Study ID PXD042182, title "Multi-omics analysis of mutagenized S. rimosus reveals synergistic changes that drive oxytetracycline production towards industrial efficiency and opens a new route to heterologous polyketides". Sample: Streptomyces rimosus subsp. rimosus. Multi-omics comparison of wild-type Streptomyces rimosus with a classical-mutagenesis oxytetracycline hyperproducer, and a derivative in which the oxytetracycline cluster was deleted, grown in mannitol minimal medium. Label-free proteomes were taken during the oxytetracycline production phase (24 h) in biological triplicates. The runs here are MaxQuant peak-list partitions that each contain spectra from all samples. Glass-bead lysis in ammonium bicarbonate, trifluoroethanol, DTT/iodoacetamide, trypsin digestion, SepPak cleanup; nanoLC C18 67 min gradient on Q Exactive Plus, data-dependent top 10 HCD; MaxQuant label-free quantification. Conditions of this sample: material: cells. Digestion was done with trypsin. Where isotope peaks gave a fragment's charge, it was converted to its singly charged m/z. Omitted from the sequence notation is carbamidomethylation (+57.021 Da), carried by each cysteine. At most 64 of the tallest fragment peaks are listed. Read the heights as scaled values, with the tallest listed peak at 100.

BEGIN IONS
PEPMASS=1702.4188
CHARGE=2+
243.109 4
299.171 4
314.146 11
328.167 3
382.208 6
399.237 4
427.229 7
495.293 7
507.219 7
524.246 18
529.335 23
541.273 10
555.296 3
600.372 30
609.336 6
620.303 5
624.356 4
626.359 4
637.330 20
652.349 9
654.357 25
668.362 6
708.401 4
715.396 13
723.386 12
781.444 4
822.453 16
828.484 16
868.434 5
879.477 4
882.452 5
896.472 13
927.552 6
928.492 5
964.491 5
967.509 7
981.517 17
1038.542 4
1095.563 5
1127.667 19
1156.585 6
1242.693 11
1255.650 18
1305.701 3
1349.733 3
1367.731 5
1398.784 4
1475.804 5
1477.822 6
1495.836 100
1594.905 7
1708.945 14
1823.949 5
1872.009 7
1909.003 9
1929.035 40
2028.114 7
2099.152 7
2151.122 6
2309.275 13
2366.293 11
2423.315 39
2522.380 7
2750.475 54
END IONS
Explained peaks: y5 (529.335), y6 (600.372), y7 (715.396), y8 (828.484), y9 (927.552), y11 (1127.667), y12 (1242.693), y14 (1398.784), y15 (1495.836), y16 (1594.905), y17 (1708.945), y18 (1872.009), y19 (1929.035), y20 (2028.114), y21 (2099.152), y23 (2309.275), y24 (2366.293), y25 (2423.315), y26 (2522.380), y28 (2750.475), b3 (243.109), b4 (314.146), b5 (427.229), b6 (541.273), b7 (654.357), b9 (882.452), b10 (981.517), b11 (1038.542), b12 (1095.563), b14 (1305.701), b16 (1475.804), b20 (1909.003), y15-H2O (1477.822), b6-NH3 (524.246), b7-NH3 (637.330), b10-NH3 (964.491), a5 (399.237), a7 (626.359), int. AIN (299.171), int. PMV (328.167)
Peptide matches:
#1 GGQAINLPMVGGPIAVGYNVPGVDSLVLDAPTLAK	99%
PTMs: none
Chemical formula: C153H251N39O46S
Precursor error: +0.3 ppm
Explained intensity: 78%
Bond coverage: 24 of 34
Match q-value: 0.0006
Taxon: Streptomyces rimosus